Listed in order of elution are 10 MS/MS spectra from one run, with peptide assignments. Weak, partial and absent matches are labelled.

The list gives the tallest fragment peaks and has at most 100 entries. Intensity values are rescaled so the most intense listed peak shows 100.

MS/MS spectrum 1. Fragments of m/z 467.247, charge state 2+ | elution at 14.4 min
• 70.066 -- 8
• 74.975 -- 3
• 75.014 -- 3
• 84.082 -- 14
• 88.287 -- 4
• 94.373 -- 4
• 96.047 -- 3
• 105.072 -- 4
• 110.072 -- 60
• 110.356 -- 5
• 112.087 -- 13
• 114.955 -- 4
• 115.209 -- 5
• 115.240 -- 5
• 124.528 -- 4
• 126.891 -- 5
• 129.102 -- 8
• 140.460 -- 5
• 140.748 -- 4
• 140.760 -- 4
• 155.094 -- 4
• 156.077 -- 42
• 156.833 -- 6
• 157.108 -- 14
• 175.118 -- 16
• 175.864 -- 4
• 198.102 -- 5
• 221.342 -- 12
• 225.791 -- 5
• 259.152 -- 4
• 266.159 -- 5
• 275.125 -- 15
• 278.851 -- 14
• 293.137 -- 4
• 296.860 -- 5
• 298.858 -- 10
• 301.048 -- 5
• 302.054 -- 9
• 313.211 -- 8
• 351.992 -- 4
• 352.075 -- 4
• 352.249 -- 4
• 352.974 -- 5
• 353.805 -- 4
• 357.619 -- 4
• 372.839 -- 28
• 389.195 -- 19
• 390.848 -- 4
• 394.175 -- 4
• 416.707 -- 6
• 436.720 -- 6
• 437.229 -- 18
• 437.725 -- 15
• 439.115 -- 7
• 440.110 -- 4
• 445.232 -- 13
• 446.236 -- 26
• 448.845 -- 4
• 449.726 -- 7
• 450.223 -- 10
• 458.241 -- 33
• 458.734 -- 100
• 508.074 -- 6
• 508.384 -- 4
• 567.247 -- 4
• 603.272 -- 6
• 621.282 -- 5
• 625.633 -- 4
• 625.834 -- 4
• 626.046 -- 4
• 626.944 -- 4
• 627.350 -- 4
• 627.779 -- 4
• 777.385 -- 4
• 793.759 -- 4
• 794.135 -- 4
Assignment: RREESTR
Match confidence: 60%
Lower-ranked matches: something else (40%)
Precursor neutral mass: 932.479 Da
Peak assignments: 112.087 -> immonium R-NH3 | 157.108 -> y1-H2O+ | 175.118 -> y1+ | 313.211 -> b2+ | 389.195 -> y6++ | 458.241 -> parent-H2O++ | 458.734 -> parent-NH3++ | 603.272 -> y5-H2O+ | 621.282 -> y5+ | 777.385 -> y6+

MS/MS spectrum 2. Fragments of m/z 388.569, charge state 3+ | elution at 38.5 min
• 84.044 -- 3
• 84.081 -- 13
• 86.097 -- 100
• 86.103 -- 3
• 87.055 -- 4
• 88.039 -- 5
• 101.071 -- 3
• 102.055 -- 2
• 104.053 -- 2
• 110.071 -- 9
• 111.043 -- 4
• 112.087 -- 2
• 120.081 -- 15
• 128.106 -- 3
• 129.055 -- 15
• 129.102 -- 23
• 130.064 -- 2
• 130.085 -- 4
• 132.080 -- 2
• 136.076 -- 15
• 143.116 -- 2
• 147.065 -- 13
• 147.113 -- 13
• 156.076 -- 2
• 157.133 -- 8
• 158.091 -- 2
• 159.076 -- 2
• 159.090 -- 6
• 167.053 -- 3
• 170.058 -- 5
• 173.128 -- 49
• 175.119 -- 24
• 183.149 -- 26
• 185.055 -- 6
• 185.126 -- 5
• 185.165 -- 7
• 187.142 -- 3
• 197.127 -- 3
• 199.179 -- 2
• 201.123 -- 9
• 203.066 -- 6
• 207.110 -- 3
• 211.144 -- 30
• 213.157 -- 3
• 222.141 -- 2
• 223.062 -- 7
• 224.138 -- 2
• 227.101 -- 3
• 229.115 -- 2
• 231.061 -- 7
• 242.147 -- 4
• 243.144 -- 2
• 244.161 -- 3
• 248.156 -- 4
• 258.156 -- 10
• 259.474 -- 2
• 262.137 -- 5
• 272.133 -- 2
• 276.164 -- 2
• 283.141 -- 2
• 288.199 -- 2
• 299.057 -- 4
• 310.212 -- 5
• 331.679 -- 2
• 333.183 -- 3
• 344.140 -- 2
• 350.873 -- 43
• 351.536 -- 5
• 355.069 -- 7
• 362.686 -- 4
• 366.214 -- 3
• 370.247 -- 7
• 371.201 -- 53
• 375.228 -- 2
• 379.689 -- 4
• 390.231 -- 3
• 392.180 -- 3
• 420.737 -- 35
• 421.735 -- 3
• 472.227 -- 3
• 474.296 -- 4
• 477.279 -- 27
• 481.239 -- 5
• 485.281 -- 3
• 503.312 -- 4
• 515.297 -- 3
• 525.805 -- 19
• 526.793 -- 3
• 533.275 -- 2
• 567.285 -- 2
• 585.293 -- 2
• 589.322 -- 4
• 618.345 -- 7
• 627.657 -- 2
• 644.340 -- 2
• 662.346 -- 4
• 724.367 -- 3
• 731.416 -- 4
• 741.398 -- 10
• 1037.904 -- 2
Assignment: LPLVPESPRR
Match confidence: 99%
Lower-ranked matches: none found
Intensity explained: 49%
Bonds covered: 7 of 9
Organism: Homo sapiens
Precursor neutral mass: 1162.685 Da
Peak assignments: 84.044 -> immonium E-H2O | 86.097 -> immonium L/I | 102.055 -> immonium E | 112.087 -> immonium R-NH3 | 158.091 -> y1-NH3+ | 175.119 -> y1+ | 183.149 -> a2+ | 197.127 -> internal VP | 211.144 -> b2+ | 227.101 -> internal PE | 258.156 -> y4++ | 310.212 -> internal PLV | 350.873 -> y9+++ | 362.686 -> y6-NH3++ | 371.201 -> y6++ | 420.737 -> y7++ | 477.279 -> y8++ | 525.805 -> y9++ | 567.285 -> internal PESPR | 644.340 -> y5+ | 724.367 -> y6-NH3+ | 741.398 -> y6+

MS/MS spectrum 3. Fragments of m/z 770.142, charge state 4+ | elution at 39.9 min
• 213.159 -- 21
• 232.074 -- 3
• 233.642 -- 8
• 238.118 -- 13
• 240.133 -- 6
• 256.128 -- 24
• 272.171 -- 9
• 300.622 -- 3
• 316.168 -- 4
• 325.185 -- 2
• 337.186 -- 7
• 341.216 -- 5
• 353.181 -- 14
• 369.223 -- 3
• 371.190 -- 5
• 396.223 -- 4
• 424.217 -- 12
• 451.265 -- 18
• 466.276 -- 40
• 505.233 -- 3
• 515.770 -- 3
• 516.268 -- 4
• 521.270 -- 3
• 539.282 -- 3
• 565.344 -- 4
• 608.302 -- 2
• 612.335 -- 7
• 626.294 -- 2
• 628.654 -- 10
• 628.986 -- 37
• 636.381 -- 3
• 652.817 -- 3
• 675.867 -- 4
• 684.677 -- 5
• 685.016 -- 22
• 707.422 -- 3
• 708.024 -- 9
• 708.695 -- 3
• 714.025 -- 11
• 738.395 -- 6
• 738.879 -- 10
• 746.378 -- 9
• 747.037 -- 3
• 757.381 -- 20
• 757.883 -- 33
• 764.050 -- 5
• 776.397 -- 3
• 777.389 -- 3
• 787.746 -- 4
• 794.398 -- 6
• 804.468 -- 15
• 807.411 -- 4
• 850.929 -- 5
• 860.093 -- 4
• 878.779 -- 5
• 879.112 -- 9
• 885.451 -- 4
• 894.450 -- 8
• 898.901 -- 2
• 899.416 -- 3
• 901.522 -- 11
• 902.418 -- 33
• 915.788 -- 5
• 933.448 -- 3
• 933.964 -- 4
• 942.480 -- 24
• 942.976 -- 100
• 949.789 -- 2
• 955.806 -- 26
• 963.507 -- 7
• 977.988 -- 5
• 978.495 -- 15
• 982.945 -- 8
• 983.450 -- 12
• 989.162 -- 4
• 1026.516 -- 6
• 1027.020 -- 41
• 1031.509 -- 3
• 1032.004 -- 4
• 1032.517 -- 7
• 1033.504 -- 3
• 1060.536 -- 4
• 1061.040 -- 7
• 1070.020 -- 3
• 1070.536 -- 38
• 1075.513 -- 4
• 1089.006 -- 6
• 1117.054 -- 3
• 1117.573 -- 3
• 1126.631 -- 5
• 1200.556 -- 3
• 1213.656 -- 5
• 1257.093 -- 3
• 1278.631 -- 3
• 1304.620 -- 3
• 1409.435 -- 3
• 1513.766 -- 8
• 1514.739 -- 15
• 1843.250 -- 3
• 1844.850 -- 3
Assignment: LVCQGSEGALGHGVGPHQHSGPAPPAAVPPPR
Match confidence: 99%
Lower-ranked matches: none found
Intensity explained: 27%
Bonds covered: 19 of 31
Organism: Homo sapiens
Precursor neutral mass: 3076.539 Da
Peak assignments: 213.159 -> b2+ | 233.642 -> y4++ | 240.133 -> internal PAA | 272.171 -> y2+ | 316.168 -> b3+ | 337.186 -> internal APPA | 369.223 -> y3+ | 371.190 -> internal EGAL | 451.265 -> y9++ | 466.276 -> y4+ | 539.282 -> y16+++ | 565.344 -> y5+ | 636.381 -> y6+ | 675.867 -> y14++ | 707.422 -> y7+ | 787.746 -> y25+++ | 804.468 -> y8+ | 878.779 -> y28+++ | 879.112 -> y28+++ 13C | 885.451 -> y18++ | 901.522 -> y9+ | 955.806 -> y30+++ | 963.507 -> y20++ | 1026.516 -> parent+++ | 1060.536 -> y22++ | 1061.040 -> y22++ 13C | 1089.006 -> b23++ | 1126.631 -> y12+ | 1213.656 -> y13+ | 1257.093 -> b27++

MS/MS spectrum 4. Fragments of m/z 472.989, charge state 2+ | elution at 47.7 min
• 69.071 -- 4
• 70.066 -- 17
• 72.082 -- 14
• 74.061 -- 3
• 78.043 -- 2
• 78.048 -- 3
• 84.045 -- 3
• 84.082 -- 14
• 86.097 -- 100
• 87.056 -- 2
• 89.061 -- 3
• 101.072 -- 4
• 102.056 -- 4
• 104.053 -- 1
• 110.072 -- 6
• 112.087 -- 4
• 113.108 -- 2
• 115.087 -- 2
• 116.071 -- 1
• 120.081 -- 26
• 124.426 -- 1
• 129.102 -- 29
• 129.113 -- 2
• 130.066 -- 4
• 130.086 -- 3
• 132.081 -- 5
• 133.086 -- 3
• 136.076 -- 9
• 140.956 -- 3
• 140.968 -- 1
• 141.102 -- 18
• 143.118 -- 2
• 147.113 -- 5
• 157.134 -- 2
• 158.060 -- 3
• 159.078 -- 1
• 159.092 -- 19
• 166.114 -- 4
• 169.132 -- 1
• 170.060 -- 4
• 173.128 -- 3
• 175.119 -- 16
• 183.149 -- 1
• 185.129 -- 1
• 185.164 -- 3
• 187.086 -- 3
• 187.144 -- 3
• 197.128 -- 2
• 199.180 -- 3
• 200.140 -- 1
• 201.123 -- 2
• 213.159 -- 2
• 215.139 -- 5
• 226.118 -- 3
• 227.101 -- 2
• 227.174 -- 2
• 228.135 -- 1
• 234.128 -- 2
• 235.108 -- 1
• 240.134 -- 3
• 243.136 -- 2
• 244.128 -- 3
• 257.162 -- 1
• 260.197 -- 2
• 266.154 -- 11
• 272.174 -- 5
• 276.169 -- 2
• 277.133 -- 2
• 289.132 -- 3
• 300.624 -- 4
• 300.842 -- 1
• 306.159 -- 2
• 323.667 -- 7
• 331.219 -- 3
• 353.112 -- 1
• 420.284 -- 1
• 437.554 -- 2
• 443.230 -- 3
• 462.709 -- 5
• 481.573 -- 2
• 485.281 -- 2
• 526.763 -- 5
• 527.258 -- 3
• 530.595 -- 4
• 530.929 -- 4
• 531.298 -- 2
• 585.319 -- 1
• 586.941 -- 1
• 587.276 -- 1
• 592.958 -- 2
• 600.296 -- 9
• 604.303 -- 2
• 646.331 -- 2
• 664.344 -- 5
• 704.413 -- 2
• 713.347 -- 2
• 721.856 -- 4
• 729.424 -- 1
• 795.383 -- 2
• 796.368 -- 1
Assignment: not identified
Precursor neutral mass: 943.963 Da

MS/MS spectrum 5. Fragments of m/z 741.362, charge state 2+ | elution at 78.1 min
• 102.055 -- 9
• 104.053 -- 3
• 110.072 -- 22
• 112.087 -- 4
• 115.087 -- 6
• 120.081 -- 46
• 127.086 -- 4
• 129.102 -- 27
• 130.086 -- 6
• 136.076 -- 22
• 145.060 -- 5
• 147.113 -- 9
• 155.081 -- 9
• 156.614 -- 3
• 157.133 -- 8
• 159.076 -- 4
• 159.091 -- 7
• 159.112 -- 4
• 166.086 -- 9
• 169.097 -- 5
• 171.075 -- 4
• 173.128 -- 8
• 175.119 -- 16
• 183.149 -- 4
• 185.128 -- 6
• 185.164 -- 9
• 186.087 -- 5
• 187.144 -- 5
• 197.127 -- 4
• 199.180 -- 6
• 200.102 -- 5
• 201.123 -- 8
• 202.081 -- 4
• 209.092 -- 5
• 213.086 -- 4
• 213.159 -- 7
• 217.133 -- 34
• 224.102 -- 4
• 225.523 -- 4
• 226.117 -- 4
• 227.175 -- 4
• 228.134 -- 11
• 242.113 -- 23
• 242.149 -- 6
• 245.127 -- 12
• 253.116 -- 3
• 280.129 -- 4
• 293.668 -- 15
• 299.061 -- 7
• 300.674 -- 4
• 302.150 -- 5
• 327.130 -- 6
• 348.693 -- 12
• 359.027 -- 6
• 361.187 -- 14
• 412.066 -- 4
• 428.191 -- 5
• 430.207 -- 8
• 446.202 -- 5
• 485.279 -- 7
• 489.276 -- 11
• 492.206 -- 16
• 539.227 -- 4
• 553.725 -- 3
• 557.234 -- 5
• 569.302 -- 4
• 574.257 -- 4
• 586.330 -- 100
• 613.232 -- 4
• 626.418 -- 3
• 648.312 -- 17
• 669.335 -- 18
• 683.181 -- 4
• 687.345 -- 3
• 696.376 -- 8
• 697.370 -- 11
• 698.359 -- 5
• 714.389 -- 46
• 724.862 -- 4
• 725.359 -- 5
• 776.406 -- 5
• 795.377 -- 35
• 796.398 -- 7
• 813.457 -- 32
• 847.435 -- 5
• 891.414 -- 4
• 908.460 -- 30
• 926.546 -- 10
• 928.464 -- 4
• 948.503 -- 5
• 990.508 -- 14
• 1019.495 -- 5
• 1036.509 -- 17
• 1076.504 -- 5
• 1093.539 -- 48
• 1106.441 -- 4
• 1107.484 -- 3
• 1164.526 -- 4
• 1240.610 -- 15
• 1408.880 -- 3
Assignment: not identified
Precursor neutral mass: 1480.709 Da

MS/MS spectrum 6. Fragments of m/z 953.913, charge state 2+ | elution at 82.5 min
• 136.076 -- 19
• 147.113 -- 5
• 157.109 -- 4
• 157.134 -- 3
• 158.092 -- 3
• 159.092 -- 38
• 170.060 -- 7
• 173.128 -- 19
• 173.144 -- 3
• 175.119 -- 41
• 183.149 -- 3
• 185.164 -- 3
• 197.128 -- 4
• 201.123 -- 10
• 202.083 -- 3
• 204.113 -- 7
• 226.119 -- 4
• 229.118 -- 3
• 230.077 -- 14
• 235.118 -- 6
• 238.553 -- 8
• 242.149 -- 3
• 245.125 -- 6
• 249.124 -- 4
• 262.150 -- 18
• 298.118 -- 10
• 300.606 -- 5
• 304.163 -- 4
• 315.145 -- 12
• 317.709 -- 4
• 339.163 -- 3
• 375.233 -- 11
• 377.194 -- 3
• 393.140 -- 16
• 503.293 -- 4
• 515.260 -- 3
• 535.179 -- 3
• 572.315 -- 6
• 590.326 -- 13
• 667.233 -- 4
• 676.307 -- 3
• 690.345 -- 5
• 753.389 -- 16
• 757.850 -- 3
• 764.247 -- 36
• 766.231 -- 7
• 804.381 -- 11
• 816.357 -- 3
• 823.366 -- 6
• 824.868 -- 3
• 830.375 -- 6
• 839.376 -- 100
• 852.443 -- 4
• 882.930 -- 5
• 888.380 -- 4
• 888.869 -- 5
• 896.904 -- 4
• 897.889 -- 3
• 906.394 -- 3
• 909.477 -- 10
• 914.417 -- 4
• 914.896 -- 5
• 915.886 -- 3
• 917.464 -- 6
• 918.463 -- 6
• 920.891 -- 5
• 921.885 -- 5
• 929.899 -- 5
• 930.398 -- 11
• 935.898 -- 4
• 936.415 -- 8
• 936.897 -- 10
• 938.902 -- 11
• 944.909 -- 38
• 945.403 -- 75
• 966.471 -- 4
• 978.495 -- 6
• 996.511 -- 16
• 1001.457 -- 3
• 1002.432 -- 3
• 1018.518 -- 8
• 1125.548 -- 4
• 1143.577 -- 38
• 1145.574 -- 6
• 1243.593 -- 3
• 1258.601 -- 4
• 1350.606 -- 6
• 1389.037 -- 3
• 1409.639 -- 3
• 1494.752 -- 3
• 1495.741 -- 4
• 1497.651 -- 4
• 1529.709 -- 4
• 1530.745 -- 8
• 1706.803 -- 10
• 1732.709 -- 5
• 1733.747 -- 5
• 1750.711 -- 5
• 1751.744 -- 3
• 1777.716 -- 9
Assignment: unassigned
Precursor neutral mass: 1905.811 Da

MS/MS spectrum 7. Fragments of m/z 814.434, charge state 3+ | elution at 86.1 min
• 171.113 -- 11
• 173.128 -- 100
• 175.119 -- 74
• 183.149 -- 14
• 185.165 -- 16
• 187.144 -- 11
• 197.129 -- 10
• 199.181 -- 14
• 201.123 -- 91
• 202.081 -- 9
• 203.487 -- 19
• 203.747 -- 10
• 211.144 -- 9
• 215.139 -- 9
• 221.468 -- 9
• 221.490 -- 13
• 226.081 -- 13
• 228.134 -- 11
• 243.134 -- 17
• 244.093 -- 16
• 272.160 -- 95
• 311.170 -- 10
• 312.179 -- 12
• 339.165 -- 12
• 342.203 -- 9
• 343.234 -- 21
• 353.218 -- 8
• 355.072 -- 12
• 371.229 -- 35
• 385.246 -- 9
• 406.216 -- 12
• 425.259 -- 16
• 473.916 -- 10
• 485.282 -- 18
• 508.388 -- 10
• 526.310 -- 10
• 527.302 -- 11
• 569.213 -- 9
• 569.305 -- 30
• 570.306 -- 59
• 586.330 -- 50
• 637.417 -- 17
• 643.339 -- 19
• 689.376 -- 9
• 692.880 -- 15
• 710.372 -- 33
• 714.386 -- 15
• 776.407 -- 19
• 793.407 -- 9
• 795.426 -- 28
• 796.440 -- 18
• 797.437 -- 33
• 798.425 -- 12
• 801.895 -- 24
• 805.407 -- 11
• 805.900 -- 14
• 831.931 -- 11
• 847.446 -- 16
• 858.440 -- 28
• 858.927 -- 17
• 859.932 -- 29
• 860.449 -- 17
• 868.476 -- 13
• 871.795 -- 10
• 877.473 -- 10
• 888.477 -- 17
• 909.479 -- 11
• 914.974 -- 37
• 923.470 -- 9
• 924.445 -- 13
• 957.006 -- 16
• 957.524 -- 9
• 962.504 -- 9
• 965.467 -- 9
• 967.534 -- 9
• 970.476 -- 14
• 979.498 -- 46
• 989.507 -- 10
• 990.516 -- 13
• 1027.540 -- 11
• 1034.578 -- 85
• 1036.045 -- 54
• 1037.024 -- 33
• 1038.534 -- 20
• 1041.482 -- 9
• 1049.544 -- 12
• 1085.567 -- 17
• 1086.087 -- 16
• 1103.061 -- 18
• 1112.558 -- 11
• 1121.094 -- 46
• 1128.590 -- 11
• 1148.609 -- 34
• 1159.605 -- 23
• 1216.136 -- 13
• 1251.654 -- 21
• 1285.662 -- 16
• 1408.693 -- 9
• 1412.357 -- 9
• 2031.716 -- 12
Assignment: SIAVLELICDVHNPGQDLVIHR
Match confidence: 99%
Lower-ranked matches: none found
Intensity explained: 47%
Bonds covered: 15 of 21
Organism: Homo sapiens
Precursor neutral mass: 2440.280 Da
Peak assignments: 171.113 -> internal AV | 173.128 -> a2+ | 175.119 -> y1+ | 201.123 -> b2+ | 215.139 -> internal LE-CO | 243.134 -> internal LE | 244.093 -> internal QD | 272.160 -> b3+ | 312.179 -> y2+ | 342.203 -> internal VLE | 343.234 -> a4+ | 353.218 -> b4-H2O+ | 371.229 -> b4+ | 425.259 -> y3+ | 637.417 -> y5+ | 643.339 -> y11++ | 692.880 -> y12++ | 801.895 -> y14++ | 858.440 -> y15++ | 914.974 -> y16++ | 970.476 -> y17-H2O++ | 979.498 -> y17++ | 1027.540 -> y18-NH3++ | 1034.578 -> y9+ | 1036.045 -> y18++ | 1085.567 -> y19++ | 1121.094 -> y20++ | 1148.609 -> y10+ | 1285.662 -> y11+

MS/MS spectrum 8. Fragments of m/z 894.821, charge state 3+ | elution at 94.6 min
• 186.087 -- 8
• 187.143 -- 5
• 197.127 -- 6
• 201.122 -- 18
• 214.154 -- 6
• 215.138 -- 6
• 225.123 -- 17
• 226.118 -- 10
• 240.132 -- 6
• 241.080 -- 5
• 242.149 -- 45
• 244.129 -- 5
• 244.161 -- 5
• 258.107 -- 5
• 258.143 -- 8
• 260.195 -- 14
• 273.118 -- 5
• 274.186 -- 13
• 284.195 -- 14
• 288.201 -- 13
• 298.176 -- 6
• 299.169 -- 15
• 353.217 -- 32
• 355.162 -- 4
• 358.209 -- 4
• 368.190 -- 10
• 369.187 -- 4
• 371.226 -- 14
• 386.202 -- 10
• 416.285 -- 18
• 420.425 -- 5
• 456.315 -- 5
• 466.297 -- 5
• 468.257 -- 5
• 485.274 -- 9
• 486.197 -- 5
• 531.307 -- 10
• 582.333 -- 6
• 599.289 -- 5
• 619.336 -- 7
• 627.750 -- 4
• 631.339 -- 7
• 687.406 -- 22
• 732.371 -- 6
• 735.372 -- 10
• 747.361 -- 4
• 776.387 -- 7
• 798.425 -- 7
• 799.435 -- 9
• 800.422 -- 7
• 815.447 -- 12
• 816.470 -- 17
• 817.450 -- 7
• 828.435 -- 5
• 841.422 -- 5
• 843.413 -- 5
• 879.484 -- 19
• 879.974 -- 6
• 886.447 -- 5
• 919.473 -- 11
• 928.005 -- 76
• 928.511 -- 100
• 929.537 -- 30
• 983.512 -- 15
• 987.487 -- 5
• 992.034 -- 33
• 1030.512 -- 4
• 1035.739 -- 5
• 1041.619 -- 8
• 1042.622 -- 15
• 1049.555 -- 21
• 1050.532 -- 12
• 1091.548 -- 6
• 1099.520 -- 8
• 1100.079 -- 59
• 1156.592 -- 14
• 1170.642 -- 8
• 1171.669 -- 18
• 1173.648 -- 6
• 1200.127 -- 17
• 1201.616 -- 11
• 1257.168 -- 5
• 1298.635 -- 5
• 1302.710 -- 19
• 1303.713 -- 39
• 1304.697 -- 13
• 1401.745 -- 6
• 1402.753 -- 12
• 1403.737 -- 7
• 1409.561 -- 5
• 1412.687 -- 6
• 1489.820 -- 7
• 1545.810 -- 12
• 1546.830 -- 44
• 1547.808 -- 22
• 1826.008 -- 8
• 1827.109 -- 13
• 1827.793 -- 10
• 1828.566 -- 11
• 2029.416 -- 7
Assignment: GILSITDQPPLVQAIFSRDVEEVR
Match confidence: 90%
Lower-ranked matches: none found
Intensity explained: 38%
Bonds covered: 10 of 23
Organism: Homo sapiens
Precursor neutral mass: 2681.441 Da
Peak assignments: 274.186 -> y2+ | 284.195 -> b3+ | 353.217 -> b4-H2O+ | 371.226 -> b4+ | 386.202 -> y3-NH3+ | 466.297 -> b5-H2O+ | 631.339 -> y5+ | 800.422 -> y21+++ | 828.435 -> b8+ | 879.484 -> y15++ | 928.005 -> y16++ | 928.511 -> y16++ 13C | 983.512 -> y17-NH3++ | 992.034 -> y17++ | 1049.555 -> y18++ | 1091.548 -> y19-NH3++ | 1100.079 -> y19++ | 1200.127 -> y21++ | 1304.697 -> y23-NH3++ | 1547.808 -> y13+
Likely interfering peptide: LQGSVMELLQGVDGVIK (2+, m/z 893.49): 242.149 -> b2+ | 260.195 -> y2+ | 299.169 -> b3+ | 416.285 -> y4+ | 485.274 -> b5+ | 687.406 -> y7+ | 1156.592 -> b11+

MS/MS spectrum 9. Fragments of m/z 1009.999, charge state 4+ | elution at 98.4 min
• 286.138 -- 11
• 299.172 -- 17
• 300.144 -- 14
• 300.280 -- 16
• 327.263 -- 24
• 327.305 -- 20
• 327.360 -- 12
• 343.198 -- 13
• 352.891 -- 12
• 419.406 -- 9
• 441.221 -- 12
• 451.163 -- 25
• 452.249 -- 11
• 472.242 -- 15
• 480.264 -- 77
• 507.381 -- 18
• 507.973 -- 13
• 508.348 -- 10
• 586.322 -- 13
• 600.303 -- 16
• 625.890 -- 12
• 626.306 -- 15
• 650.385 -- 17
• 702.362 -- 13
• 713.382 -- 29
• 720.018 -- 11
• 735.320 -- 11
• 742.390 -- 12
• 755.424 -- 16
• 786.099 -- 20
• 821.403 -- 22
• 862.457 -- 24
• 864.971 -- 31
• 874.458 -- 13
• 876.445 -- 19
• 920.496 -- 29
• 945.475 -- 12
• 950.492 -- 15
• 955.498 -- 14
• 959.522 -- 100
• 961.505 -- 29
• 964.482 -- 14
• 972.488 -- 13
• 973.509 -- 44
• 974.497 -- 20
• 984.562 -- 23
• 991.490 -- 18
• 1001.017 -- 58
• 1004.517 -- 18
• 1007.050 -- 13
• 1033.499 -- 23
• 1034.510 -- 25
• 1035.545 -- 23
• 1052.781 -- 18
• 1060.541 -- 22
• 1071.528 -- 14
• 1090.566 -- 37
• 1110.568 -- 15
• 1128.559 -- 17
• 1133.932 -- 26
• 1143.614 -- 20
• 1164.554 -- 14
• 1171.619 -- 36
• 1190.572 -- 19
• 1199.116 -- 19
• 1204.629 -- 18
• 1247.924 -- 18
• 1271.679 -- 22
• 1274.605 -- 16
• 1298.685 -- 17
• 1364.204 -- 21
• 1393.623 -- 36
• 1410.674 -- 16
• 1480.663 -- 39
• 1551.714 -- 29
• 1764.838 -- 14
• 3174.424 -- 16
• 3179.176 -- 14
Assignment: not identified
Precursor neutral mass: 4035.967 Da

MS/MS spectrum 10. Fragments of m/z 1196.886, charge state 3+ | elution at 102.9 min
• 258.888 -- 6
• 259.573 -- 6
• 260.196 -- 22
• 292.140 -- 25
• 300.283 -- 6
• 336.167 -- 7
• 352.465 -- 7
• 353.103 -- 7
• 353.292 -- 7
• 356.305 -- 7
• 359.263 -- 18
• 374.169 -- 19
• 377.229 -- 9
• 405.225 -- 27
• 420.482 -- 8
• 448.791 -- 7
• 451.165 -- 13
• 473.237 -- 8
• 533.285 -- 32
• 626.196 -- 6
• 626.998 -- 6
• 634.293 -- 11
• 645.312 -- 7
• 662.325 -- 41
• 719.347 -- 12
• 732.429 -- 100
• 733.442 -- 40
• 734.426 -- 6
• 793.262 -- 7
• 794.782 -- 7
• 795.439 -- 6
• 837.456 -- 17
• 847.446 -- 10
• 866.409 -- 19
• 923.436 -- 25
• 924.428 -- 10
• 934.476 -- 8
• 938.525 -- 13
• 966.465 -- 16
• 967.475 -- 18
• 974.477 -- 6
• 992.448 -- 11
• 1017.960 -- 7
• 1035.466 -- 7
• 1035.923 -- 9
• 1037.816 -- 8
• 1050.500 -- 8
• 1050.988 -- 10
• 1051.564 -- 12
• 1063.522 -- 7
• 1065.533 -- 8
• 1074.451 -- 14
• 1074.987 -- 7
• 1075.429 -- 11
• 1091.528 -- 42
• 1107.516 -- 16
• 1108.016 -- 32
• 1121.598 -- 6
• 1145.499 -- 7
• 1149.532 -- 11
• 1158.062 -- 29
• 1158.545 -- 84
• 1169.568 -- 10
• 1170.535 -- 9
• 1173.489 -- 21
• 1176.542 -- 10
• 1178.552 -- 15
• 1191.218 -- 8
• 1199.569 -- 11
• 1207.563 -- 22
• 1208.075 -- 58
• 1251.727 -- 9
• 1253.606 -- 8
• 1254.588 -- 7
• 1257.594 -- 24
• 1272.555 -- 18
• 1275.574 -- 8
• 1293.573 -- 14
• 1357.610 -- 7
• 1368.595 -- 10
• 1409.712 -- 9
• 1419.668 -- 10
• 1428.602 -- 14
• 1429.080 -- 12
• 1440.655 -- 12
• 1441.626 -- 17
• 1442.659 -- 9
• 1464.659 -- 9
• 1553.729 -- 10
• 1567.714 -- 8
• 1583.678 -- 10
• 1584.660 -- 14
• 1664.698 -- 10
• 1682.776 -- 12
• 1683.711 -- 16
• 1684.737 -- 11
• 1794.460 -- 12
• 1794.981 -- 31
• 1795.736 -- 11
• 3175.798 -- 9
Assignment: no peptide assigned
Precursor neutral mass: 3587.636 Da

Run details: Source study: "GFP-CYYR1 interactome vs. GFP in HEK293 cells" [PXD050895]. The sample was obtained from Homo sapiens. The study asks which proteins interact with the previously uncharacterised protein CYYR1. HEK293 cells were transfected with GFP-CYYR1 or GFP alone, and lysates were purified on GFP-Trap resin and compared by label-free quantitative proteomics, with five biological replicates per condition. Digested with trypsin. Note that the data were acquired on Q Exactive HF-X with HCD fragmentation.